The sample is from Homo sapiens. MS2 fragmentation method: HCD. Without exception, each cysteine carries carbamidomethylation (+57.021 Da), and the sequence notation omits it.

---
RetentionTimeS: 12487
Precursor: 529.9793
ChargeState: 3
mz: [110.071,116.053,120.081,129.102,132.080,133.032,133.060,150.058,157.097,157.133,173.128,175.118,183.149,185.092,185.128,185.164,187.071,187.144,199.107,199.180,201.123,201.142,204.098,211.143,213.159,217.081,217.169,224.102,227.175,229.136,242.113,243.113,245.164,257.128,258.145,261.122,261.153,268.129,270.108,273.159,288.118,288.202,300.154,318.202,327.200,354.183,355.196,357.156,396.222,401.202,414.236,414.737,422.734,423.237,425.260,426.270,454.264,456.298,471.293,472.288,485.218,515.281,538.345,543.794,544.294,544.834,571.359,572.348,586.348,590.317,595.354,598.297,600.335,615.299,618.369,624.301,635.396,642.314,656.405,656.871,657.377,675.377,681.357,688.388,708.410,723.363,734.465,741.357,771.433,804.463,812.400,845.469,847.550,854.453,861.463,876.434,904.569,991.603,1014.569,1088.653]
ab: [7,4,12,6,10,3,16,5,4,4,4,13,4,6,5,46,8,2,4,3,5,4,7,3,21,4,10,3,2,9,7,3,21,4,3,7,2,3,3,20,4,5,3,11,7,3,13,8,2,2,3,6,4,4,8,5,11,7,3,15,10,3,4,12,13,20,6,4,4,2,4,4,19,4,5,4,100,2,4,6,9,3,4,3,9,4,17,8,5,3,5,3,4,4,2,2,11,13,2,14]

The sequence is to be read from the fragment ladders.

For the precursor at m/z 529.9793 in charge state 3+, the neutral mass is 1586.916 Da.

From the C-terminus, the y series, with water plus one proton (19.018) as its origin:
y1 175.118: +156.100 = R
y2 288.202: +113.084 = L/I
y3 425.260: +137.058 = H
y4 538.345: +113.085 = L/I
y5 635.396: +97.051 = P
y6 734.465: +99.069 = V
y7 847.550: +113.085 = L/I
y8 904.569: +57.019 = G
y9 991.603: +87.034 = S
y10 1088.653: +97.050 = P
Remaining mass between the last y ion and MH+: 499.27 = a gap that this step does not resolve

b-ion ladder, read starting at the N-terminus, from a single proton (1.007):
b2 213.159: +212.152 = a gap that may be L/I + V (this step gives no order)
b ion 854.453: +641.294 = a gap that this step does not resolve

From b 213.159, y 1088.653 and the neutral mass: 287.12 = a gap that may be T + W (this step gives no order)

From these steps alone: [gap 212.152][gap 287.12]PSGLVPLHLR. Mass does not tell L from I, so L stands for either.

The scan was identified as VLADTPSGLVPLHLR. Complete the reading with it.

212.152: VL, 212.152 by calculation
287.12: ADT, 287.112 by calculation
Its calculated mass is 1586.914 Da, and the precursor gives 1586.916.

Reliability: 0.99
Assigned peaks:
110.071 Imm-H
157.097 internal-PS-CO
157.133 internal-LA-CO
175.118 y1
183.149 internal-PL-CO
185.092 internal-PS
185.128 internal-LA
185.164 a2
187.071 internal-AD
199.107 internal-TP
211.143 internal-PL
213.159 b2
217.081 internal-DT
224.102 internal-PSG-H2O
242.113 internal-PSG
258.145 internal-SGL
270.108 internal-ADT-H2O
288.118 internal-ADT
288.202 y2
300.154 internal-LAD
318.202 y5++
355.196 internal-PSGL
401.202 internal-LADT
425.260 y3
454.264 internal-PSGLV
538.345 y4
544.834 y10++
586.348 y11-H2O++
595.354 y11++
618.369 y5-NH3
635.396 y5
688.388 y13++
723.363 b8-H2O
734.465 y6
847.550 y7
854.453 b9
904.569 y8
991.603 y9
1088.653 y10